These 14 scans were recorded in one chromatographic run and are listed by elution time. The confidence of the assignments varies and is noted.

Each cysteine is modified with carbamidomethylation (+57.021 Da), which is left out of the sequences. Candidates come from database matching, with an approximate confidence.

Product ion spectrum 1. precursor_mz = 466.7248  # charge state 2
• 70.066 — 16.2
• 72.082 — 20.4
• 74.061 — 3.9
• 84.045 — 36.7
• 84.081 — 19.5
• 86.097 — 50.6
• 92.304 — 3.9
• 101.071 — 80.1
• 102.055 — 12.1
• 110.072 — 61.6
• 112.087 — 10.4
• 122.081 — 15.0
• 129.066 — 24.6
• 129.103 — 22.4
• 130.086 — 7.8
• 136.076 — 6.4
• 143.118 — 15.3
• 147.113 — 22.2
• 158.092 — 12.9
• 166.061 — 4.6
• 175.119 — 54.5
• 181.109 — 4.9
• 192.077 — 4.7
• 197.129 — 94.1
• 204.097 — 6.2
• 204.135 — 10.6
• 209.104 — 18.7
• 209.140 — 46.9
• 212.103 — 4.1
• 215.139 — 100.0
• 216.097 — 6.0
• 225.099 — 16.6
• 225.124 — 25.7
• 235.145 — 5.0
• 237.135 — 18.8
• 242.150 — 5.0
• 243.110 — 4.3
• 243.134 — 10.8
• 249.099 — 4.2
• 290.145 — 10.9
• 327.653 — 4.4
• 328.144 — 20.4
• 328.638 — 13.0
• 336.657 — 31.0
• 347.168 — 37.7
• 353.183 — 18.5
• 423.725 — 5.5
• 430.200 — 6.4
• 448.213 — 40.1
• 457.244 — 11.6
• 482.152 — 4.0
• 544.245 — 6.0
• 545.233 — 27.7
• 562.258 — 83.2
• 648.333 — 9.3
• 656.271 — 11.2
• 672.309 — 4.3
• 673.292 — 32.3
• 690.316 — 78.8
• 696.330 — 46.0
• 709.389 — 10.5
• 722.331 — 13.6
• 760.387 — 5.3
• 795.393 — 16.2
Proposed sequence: EIQNTGDR [almost certain]
Precursor mass error: -0.9 ppm
Bond coverage: 6 of 7
Fragment matches:
• 70.066 — 16.2 (?)
• 72.082 — 20.4 (?)
• 74.061 — 3.9 (Imm-T)
• 84.045 — 36.7 (Imm-E-H2O)
• 84.081 — 19.5 (?)
• 86.097 — 50.6 (Imm-L/I)
• 92.304 — 3.9 (?)
• 101.071 — 80.1 (Imm-Q)
• 102.055 — 12.1 (a1)
• 110.072 — 61.6 (?)
• 112.087 — 10.4 (Imm-R-NH3)
• 122.081 — 15.0 (?)
• 129.066 — 24.6 (?)
• 129.103 — 22.4 (?)
• 130.086 — 7.8 (?)
• 136.076 — 6.4 (?)
• 143.118 — 15.3 (?)
• 147.113 — 22.2 (?)
• 158.092 — 12.9 (y1-NH3)
• 166.061 — 4.6 (?)
• 175.119 — 54.5 (y1)
• 181.109 — 4.9 (?)
• 192.077 — 4.7 (?)
• 197.129 — 94.1 (?)
• 204.097 — 6.2 (?)
• 204.135 — 10.6 (?)
• 209.104 — 18.7 (?)
• 209.140 — 46.9 (?)
• 212.103 — 4.1 (?)
• 215.139 — 100.0 (a2)
• 216.097 — 6.0 (y4-NH3++)
• 225.099 — 16.6 (?)
• 225.124 — 25.7 (b2-H2O)
• 235.145 — 5.0 (?)
• 237.135 — 18.8 (?)
• 242.150 — 5.0 (int. IQ)
• 243.110 — 4.3 (int. QN)
• 243.134 — 10.8 (b2)
• 249.099 — 4.2 (?)
• 290.145 — 10.9 (y2)
• 327.653 — 4.4 (?)
• 328.144 — 20.4 (?)
• 328.638 — 13.0 (?)
• 336.657 — 31.0 (y6-H2O++)
• 347.168 — 37.7 (y3)
• 353.183 — 18.5 (b3-H2O)
• 423.725 — 5.5 (?)
• 430.200 — 6.4 (y4-H2O)
• 448.213 — 40.1 (y4)
• 457.244 — 11.6 (?)
• 482.152 — 4.0 (?)
• 544.245 — 6.0 (y5-H2O)
• 545.233 — 27.7 (y5-NH3)
• 562.258 — 83.2 (y5)
• 648.333 — 9.3 (?)
• 656.271 — 11.2 (?)
• 672.309 — 4.3 (y6-H2O)
• 673.292 — 32.3 (y6-NH3)
• 690.316 — 78.8 (y6)
• 696.330 — 46.0 (?)
• 709.389 — 10.5 (?)
• 722.331 — 13.6 (?)
• 760.387 — 5.3 (?)
• 795.393 — 16.2 (?)

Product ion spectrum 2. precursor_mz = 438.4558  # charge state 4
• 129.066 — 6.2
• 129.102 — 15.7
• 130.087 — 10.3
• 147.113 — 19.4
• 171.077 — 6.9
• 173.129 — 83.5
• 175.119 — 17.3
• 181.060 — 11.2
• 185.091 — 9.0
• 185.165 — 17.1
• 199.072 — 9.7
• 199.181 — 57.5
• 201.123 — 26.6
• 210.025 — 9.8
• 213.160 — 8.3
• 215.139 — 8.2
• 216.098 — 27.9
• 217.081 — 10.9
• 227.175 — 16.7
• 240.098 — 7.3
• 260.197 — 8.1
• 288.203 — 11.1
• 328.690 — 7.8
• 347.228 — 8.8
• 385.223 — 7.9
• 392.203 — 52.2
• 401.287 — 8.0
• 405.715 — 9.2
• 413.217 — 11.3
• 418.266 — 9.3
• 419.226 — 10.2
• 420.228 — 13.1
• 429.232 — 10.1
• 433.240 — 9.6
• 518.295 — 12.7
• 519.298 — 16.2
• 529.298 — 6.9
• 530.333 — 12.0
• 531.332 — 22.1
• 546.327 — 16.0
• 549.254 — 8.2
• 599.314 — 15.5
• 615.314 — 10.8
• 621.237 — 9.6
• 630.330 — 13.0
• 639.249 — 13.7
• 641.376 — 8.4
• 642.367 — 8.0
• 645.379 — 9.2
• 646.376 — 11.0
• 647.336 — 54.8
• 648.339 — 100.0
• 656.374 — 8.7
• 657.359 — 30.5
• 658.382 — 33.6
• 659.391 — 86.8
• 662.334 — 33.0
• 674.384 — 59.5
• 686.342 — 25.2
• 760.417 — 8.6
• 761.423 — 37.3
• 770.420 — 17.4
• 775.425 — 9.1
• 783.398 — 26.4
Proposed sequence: DQHNGSLTDPSSVHEK [highly likely]
Precursor mass error: +1.3 ppm
Bond coverage: 6 of 15
Fragment matches:
• 129.066 — 6.2 (?)
• 129.102 — 15.7 (y1-H2O)
• 130.087 — 10.3 (y1-NH3)
• 147.113 — 19.4 (y1)
• 171.077 — 6.9 (?)
• 173.129 — 83.5 (?)
• 175.119 — 17.3 (?)
• 181.060 — 11.2 (?)
• 185.091 — 9.0 (?)
• 185.165 — 17.1 (?)
• 199.072 — 9.7 (?)
• 199.181 — 57.5 (?)
• 201.123 — 26.6 (?)
• 210.025 — 9.8 (?)
• 213.160 — 8.3 (?)
• 215.139 — 8.2 (?)
• 216.098 — 27.9 (a2)
• 217.081 — 10.9 (?)
• 227.175 — 16.7 (?)
• 240.098 — 7.3 (?)
• 260.197 — 8.1 (?)
• 288.203 — 11.1 (?)
• 328.690 — 7.8 (?)
• 347.228 — 8.8 (?)
• 385.223 — 7.9 (?)
• 392.203 — 52.2 (y7++)
• 401.287 — 8.0 (?)
• 405.715 — 9.2 (?)
• 413.217 — 11.3 (y3)
• 418.266 — 9.3 (?)
• 419.226 — 10.2 (?)
• 420.228 — 13.1 (?)
• 429.232 — 10.1 (?)
• 433.240 — 9.6 (?)
• 518.295 — 12.7 (?)
• 519.298 — 16.2 (?)
• 529.298 — 6.9 (?)
• 530.333 — 12.0 (?)
• 531.332 — 22.1 (?)
• 546.327 — 16.0 (?)
• 549.254 — 8.2 (?)
• 599.314 — 15.5 (y5)
• 615.314 — 10.8 (?)
• 621.237 — 9.6 (b6-H2O)
• 630.330 — 13.0 (?)
• 639.249 — 13.7 (b6)
• 641.376 — 8.4 (?)
• 642.367 — 8.0 (?)
• 645.379 — 9.2 (?)
• 646.376 — 11.0 (?)
• 647.336 — 54.8 (?)
• 648.339 — 100.0 (?)
• 656.374 — 8.7 (?)
• 657.359 — 30.5 (?)
• 658.382 — 33.6 (?)
• 659.391 — 86.8 (?)
• 662.334 — 33.0 (?)
• 674.384 — 59.5 (?)
• 686.342 — 25.2 (y6)
• 760.417 — 8.6 (?)
• 761.423 — 37.3 (?)
• 770.420 — 17.4 (?)
• 775.425 — 9.1 (?)
• 783.398 — 26.4 (y7)
Probable second peptide in the scan: IIEVSGQK (2+, m/z 437.26): b2 227.175, y4 419.226, y5 518.295, y6 647.336, y7 760.417

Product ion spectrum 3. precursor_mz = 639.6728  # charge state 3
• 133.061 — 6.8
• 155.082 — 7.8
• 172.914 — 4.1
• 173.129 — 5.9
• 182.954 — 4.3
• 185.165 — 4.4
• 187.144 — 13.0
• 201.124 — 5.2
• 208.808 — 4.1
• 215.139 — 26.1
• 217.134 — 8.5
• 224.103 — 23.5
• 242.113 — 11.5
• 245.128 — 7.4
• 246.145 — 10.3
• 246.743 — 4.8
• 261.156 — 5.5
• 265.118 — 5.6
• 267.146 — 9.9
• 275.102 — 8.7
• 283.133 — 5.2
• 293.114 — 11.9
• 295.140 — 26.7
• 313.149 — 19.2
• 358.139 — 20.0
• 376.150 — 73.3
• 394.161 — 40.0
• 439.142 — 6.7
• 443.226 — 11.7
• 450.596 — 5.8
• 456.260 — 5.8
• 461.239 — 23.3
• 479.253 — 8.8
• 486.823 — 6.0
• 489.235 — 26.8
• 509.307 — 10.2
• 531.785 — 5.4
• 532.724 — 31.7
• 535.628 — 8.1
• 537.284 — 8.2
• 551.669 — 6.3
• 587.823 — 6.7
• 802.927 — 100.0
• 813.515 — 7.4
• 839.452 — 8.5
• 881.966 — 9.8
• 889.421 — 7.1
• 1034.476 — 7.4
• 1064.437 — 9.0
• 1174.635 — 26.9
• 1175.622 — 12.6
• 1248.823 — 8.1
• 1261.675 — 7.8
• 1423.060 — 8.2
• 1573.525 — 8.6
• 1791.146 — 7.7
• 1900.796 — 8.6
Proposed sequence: GPSAPFVSPHSSTRPPPAK [highly likely]
Precursor mass error: +3.2 ppm
Bond coverage: 6 of 18
Fragment matches:
• 133.061 — 6.8 (?)
• 155.082 — 7.8 (b2)
• 172.914 — 4.1 (?)
• 173.129 — 5.9 (?)
• 182.954 — 4.3 (?)
• 185.165 — 4.4 (?)
• 187.144 — 13.0 (?)
• 201.124 — 5.2 (y2-NH3)
• 208.808 — 4.1 (?)
• 215.139 — 26.1 (?)
• 217.134 — 8.5 (?)
• 224.103 — 23.5 (b3-H2O)
• 242.113 — 11.5 (b3)
• 245.128 — 7.4 (?)
• 246.145 — 10.3 (?)
• 246.743 — 4.8 (?)
• 261.156 — 5.5 (?)
• 265.118 — 5.6 (?)
• 267.146 — 9.9 (?)
• 275.102 — 8.7 (?)
• 283.133 — 5.2 (?)
• 293.114 — 11.9 (?)
• 295.140 — 26.7 (b4-H2O)
• 313.149 — 19.2 (b4)
• 358.139 — 20.0 (?)
• 376.150 — 73.3 (?)
• 394.161 — 40.0 (?)
• 439.142 — 6.7 (?)
• 443.226 — 11.7 (?)
• 450.596 — 5.8 (?)
• 456.260 — 5.8 (?)
• 461.239 — 23.3 (?)
• 479.253 — 8.8 (?)
• 486.823 — 6.0 (?)
• 489.235 — 26.8 (?)
• 509.307 — 10.2 (y5)
• 531.785 — 5.4 (?)
• 532.724 — 31.7 (?)
• 535.628 — 8.1 (?)
• 537.284 — 8.2 (?)
• 551.669 — 6.3 (?)
• 587.823 — 6.7 (y11++)
• 802.927 — 100.0 (y15++)
• 813.515 — 7.4 (?)
• 839.452 — 8.5 (?)
• 881.966 — 9.8 (y17++)
• 889.421 — 7.1 (?)
• 1034.476 — 7.4 (?)
• 1064.437 — 9.0 (?)
• 1174.635 — 26.9 (y11)
• 1175.622 — 12.6 (?)
• 1248.823 — 8.1 (?)
• 1261.675 — 7.8 (y12)
• 1423.060 — 8.2 (?)
• 1573.525 — 8.6 (?)
• 1791.146 — 7.7 (?)
• 1900.796 — 8.6 (?)

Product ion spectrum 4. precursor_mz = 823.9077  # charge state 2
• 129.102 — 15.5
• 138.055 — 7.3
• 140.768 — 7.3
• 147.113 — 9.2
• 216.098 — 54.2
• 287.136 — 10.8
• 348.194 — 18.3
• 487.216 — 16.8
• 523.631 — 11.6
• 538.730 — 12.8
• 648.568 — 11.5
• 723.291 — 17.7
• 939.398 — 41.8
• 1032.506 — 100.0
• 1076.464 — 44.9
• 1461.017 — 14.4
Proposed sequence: SQAAEKPLVSQMDDK [highly likely]
Precursor mass error: +1.6 ppm
Bond coverage: 5 of 14
Fragment matches:
• 129.102 — 15.5 (y1-H2O)
• 138.055 — 7.3 (?)
• 140.768 — 7.3 (?)
• 147.113 — 9.2 (y1)
• 216.098 — 54.2 (b2)
• 287.136 — 10.8 (b3)
• 348.194 — 18.3 (?)
• 487.216 — 16.8 (b5)
• 523.631 — 11.6 (?)
• 538.730 — 12.8 (?)
• 648.568 — 11.5 (?)
• 723.291 — 17.7 (?)
• 939.398 — 41.8 (?)
• 1032.506 — 100.0 (y9)
• 1076.464 — 44.9 (?)
• 1461.017 — 14.4 (?)

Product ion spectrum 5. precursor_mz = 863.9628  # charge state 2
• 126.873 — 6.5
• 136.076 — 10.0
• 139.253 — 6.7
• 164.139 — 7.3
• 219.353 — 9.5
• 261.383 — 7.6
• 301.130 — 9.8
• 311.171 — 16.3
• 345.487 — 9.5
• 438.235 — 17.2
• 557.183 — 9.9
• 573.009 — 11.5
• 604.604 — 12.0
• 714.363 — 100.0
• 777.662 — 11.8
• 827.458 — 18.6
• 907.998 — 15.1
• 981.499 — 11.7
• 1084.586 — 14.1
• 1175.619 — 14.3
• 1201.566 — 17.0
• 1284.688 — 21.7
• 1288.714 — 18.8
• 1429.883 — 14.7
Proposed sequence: LTEVAESAVIPQWQR [highly likely]
Precursor mass error: +3.5 ppm
Bond coverage: 4 of 14
Fragment matches:
• 126.873 — 6.5 (?)
• 136.076 — 10.0 (?)
• 139.253 — 6.7 (?)
• 164.139 — 7.3 (?)
• 219.353 — 9.5 (?)
• 261.383 — 7.6 (?)
• 301.130 — 9.8 (?)
• 311.171 — 16.3 (?)
• 345.487 — 9.5 (?)
• 438.235 — 17.2 (?)
• 557.183 — 9.9 (?)
• 573.009 — 11.5 (?)
• 604.604 — 12.0 (?)
• 714.363 — 100.0 (y5)
• 777.662 — 11.8 (?)
• 827.458 — 18.6 (y6)
• 907.998 — 15.1 (?)
• 981.499 — 11.7 (?)
• 1084.586 — 14.1 (y9)
• 1175.619 — 14.3 (?)
• 1201.566 — 17.0 (?)
• 1284.688 — 21.7 (y11)
• 1288.714 — 18.8 (?)
• 1429.883 — 14.7 (?)

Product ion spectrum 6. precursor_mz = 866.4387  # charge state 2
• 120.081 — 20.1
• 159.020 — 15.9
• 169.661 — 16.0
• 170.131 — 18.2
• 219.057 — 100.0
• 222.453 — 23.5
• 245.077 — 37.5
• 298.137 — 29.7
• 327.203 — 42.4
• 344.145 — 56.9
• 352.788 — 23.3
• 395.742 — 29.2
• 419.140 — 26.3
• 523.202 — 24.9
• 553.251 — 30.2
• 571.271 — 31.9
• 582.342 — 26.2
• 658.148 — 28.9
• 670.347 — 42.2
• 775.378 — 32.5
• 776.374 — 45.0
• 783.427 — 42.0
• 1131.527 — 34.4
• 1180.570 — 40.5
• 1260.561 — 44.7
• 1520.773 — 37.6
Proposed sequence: EDVVQVLSSPAESSSVV [highly likely]
Precursor mass error: +3.1 ppm
Bond coverage: 6 of 16
Fragment matches:
• 120.081 — 20.1 (?)
• 159.020 — 15.9 (?)
• 169.661 — 16.0 (?)
• 170.131 — 18.2 (?)
• 219.057 — 100.0 (?)
• 222.453 — 23.5 (?)
• 245.077 — 37.5 (b2)
• 298.137 — 29.7 (int. PAE)
• 327.203 — 42.4 (int. VVQ)
• 344.145 — 56.9 (b3)
• 352.788 — 23.3 (?)
• 395.742 — 29.2 (?)
• 419.140 — 26.3 (?)
• 523.202 — 24.9 (?)
• 553.251 — 30.2 (b5-H2O)
• 571.271 — 31.9 (b5)
• 582.342 — 26.2 (?)
• 658.148 — 28.9 (?)
• 670.347 — 42.2 (b6)
• 775.378 — 32.5 (y8)
• 776.374 — 45.0 (?)
• 783.427 — 42.0 (b7)
• 1131.527 — 34.4 (?)
• 1180.570 — 40.5 (?)
• 1260.561 — 44.7 (?)
• 1520.773 — 37.6 (?)

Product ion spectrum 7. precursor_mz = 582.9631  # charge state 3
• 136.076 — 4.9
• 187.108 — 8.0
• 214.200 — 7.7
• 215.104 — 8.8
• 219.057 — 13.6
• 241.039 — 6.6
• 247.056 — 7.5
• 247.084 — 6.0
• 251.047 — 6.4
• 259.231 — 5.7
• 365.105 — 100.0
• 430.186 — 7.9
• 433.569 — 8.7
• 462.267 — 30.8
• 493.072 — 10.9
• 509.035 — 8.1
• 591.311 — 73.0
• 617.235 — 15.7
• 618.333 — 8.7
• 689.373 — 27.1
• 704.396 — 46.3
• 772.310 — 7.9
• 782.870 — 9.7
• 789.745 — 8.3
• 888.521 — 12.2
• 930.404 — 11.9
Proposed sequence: ACQEQIEALLESSLR [highly likely]
Precursor mass error: +3.2 ppm
Bond coverage: 6 of 14
Fragment matches:
• 136.076 — 4.9 (?)
• 187.108 — 8.0 (?)
• 214.200 — 7.7 (?)
• 215.104 — 8.8 (?)
• 219.057 — 13.6 (?)
• 241.039 — 6.6 (?)
• 247.056 — 7.5 (?)
• 247.084 — 6.0 (?)
• 251.047 — 6.4 (?)
• 259.231 — 5.7 (?)
• 365.105 — 100.0 (?)
• 430.186 — 7.9 (?)
• 433.569 — 8.7 (?)
• 462.267 — 30.8 (y4)
• 493.072 — 10.9 (?)
• 509.035 — 8.1 (?)
• 591.311 — 73.0 (y5)
• 617.235 — 15.7 (b5)
• 618.333 — 8.7 (?)
• 689.373 — 27.1 (?)
• 704.396 — 46.3 (y6)
• 772.310 — 7.9 (?)
• 782.870 — 9.7 (?)
• 789.745 — 8.3 (?)
• 888.521 — 12.2 (y8)
• 930.404 — 11.9 (b8)

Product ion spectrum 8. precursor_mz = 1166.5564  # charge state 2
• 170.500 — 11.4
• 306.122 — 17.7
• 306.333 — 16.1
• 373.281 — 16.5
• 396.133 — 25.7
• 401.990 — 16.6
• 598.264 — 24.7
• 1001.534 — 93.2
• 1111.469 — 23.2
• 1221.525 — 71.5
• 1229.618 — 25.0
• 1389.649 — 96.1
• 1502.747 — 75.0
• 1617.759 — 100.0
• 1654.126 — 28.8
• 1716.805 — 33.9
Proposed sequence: GVEGSWVDICNNPAMEAEILK [highly likely]
Precursor mass error: +4.6 ppm
Bond coverage: 5 of 20
Fragment matches:
• 170.500 — 11.4 (?)
• 306.122 — 17.7 (?)
• 306.333 — 16.1 (?)
• 373.281 — 16.5 (y3)
• 396.133 — 25.7 (?)
• 401.990 — 16.6 (?)
• 598.264 — 24.7 (b6-H2O)
• 1001.534 — 93.2 (y9)
• 1111.469 — 23.2 (?)
• 1221.525 — 71.5 (?)
• 1229.618 — 25.0 (y11)
• 1389.649 — 96.1 (y12)
• 1502.747 — 75.0 (?)
• 1617.759 — 100.0 (y14)
• 1654.126 — 28.8 (?)
• 1716.805 — 33.9 (?)

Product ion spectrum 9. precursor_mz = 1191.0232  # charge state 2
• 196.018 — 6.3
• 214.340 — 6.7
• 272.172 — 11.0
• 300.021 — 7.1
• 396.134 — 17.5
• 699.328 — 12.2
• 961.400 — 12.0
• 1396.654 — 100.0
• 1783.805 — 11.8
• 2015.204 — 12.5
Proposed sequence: ESYAFDGSQPPEEFGFSFSPR [about even]
Fragment matches:
• 196.018 — 6.3 (?)
• 214.340 — 6.7 (?)
• 272.172 — 11.0 (y2)
• 300.021 — 7.1 (?)
• 396.134 — 17.5 (?)
• 699.328 — 12.2 (?)
• 961.400 — 12.0 (?)
• 1396.654 — 100.0 (y12)
• 1783.805 — 11.8 (y16)
• 2015.204 — 12.5 (?)

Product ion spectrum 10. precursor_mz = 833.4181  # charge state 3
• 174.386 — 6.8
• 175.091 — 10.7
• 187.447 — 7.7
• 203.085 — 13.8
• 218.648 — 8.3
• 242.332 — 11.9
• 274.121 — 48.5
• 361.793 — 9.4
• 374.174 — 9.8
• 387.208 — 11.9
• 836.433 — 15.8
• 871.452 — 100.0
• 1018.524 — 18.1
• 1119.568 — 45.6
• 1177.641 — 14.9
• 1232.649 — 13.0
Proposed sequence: AMALPSSGEGLAFFTFPNIDSPTK [highly likely]
Precursor mass error: +5.0 ppm
Bond coverage: 6 of 23
Fragment matches:
• 174.386 — 6.8 (?)
• 175.091 — 10.7 (a2)
• 187.447 — 7.7 (?)
• 203.085 — 13.8 (b2)
• 218.648 — 8.3 (?)
• 242.332 — 11.9 (?)
• 274.121 — 48.5 (b3)
• 361.793 — 9.4 (?)
• 374.174 — 9.8 (?)
• 387.208 — 11.9 (b4)
• 836.433 — 15.8 (?)
• 871.452 — 100.0 (y8)
• 1018.524 — 18.1 (y9)
• 1119.568 — 45.6 (y10)
• 1177.641 — 14.9 (?)
• 1232.649 — 13.0 (?)

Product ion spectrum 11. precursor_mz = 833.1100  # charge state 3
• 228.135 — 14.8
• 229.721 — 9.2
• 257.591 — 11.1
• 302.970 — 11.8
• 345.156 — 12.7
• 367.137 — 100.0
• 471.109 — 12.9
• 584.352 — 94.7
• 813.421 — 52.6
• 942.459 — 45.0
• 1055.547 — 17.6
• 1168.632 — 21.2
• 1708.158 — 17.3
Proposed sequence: LNVEWLGYSPGLLLENDPLAAGR [highly likely]
Precursor mass error: +2.8 ppm
Bond coverage: 6 of 22
Fragment matches:
• 228.135 — 14.8 (b2)
• 229.721 — 9.2 (?)
• 257.591 — 11.1 (?)
• 302.970 — 11.8 (?)
• 345.156 — 12.7 (?)
• 367.137 — 100.0 (?)
• 471.109 — 12.9 (?)
• 584.352 — 94.7 (y6)
• 813.421 — 52.6 (y8)
• 942.459 — 45.0 (y9)
• 1055.547 — 17.6 (y10)
• 1168.632 — 21.2 (y11)
• 1708.158 — 17.3 (?)

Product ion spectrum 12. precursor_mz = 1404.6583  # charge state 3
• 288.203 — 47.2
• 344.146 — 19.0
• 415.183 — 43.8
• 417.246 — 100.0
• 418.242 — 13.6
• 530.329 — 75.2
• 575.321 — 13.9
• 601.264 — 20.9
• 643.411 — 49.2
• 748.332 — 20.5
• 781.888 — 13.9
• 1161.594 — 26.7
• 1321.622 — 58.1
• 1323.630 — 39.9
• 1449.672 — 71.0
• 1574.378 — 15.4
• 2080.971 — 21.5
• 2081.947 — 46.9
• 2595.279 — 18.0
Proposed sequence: DVEAWFNTQTEELNQQVVSSSEQLQCCQTEIIELR [highly likely]
Precursor mass error: +2.6 ppm
Bond coverage: 13 of 34
Fragment matches:
• 288.203 — 47.2 (y2)
• 344.146 — 19.0 (b3)
• 415.183 — 43.8 (b4)
• 417.246 — 100.0 (y3)
• 418.242 — 13.6 (?)
• 530.329 — 75.2 (y4)
• 575.321 — 13.9 (?)
• 601.264 — 20.9 (b5)
• 643.411 — 49.2 (y5)
• 748.332 — 20.5 (b6)
• 781.888 — 13.9 (y12++)
• 1161.594 — 26.7 (y9)
• 1321.622 — 58.1 (y10)
• 1323.630 — 39.9 (?)
• 1449.672 — 71.0 (y11)
• 1574.378 — 15.4 (?)
• 2080.971 — 21.5 (y17)
• 2081.947 — 46.9 (?)
• 2595.279 — 18.0 (?)

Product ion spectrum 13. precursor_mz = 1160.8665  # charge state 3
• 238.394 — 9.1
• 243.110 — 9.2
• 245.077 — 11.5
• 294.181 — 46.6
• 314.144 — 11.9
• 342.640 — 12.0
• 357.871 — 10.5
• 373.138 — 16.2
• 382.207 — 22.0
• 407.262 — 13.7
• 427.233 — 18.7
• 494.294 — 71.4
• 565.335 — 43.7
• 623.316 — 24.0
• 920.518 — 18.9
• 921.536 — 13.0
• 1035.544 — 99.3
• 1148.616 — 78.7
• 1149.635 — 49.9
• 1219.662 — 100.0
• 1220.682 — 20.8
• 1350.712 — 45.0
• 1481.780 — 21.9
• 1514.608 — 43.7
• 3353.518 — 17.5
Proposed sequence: AGNALGGVDNEEEEELGDEAMMALDQNLASLFK [highly likely]
Precursor mass error: +2.0 ppm
Bond coverage: 13 of 32
Fragment matches:
• 238.394 — 9.1 (?)
• 243.110 — 9.2 (b3)
• 245.077 — 11.5 (int. DE)
• 294.181 — 46.6 (y2)
• 314.144 — 11.9 (b4)
• 342.640 — 12.0 (?)
• 357.871 — 10.5 (?)
• 373.138 — 16.2 (?)
• 382.207 — 22.0 (?)
• 407.262 — 13.7 (y3)
• 427.233 — 18.7 (b5)
• 494.294 — 71.4 (y4)
• 565.335 — 43.7 (y5)
• 623.316 — 24.0 (b8-NH3)
• 920.518 — 18.9 (y8)
• 921.536 — 13.0 (?)
• 1035.544 — 99.3 (y9)
• 1148.616 — 78.7 (y10)
• 1149.635 — 49.9 (?)
• 1219.662 — 100.0 (y11)
• 1220.682 — 20.8 (?)
• 1350.712 — 45.0 (y12)
• 1481.780 — 21.9 (?)
• 1514.608 — 43.7 (b15)
• 3353.518 — 17.5 (?)

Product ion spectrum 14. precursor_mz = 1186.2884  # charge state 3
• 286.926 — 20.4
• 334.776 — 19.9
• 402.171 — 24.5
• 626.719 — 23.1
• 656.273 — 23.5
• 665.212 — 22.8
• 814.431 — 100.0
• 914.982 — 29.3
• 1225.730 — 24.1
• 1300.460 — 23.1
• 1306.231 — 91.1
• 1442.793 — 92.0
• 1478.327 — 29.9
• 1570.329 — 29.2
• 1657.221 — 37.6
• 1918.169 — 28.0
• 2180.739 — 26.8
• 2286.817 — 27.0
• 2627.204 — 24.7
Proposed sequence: (+42.01)-MDLNSASSVVLQVLTQATSQDTAVLKPAEEQLK [about even]
Fragment matches:
• 286.926 — 20.4 (?)
• 334.776 — 19.9 (?)
• 402.171 — 24.5 (b3)
• 626.719 — 23.1 (?)
• 656.273 — 23.5 (b6-H2O)
• 665.212 — 22.8 (?)
• 814.431 — 100.0 (y7)
• 914.982 — 29.3 (y17++)
• 1225.730 — 24.1 (y11)
• 1300.460 — 23.1 (?)
• 1306.231 — 91.1 (?)
• 1442.793 — 92.0 (?)
• 1478.327 — 29.9 (?)
• 1570.329 — 29.2 (?)
• 1657.221 — 37.6 (?)
• 1918.169 — 28.0 (?)
• 2180.739 — 26.8 (?)
• 2286.817 — 27.0 (?)
• 2627.204 — 24.7 (?)

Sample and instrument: organism=Mus musculus. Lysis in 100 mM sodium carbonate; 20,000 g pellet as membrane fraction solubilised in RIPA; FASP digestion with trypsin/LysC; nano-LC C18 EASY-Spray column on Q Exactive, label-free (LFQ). Experimental condition: strain: CT26; tumor type: colorectal cancer; extract: membrane-enriched fraction. Digestion protease: trypsin. Acquisition: HCD on Q Exactive.